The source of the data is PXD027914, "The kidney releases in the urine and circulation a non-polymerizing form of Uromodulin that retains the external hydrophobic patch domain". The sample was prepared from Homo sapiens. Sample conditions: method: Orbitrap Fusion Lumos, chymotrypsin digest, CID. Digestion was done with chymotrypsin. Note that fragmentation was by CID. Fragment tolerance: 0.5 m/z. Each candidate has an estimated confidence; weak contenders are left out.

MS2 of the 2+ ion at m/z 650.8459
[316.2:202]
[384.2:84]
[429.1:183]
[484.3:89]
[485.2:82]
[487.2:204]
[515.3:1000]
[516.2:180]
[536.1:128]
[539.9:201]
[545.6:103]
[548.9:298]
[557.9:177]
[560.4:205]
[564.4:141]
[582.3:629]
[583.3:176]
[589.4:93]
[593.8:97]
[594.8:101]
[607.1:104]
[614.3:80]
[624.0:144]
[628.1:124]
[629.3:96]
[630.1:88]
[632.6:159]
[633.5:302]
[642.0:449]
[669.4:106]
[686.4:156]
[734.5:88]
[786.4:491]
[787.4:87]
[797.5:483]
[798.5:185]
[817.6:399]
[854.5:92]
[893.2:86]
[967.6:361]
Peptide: VRQMPGKGLEW, probability 99%
Chemical formula: C58H93N17O15S | Precursor error: +1.1 ppm | Observed mass: 1299.677 Da
Assignments: [(316.2, "y2-H2O"), (384.2, "b3"), (487.2, "a4 or y4-NH3"), (515.3, "b4"), (516.2, "b4 iso1"), (614.3, "y5-H2O"), (642.0, "p-H2O(2+)"), (669.4, "b6"), (786.4, "y7"), (787.4, "y7 iso1"), (797.5, "b7"), (798.5, "b7 iso1"), (854.5, "b8"), (967.6, "b9")]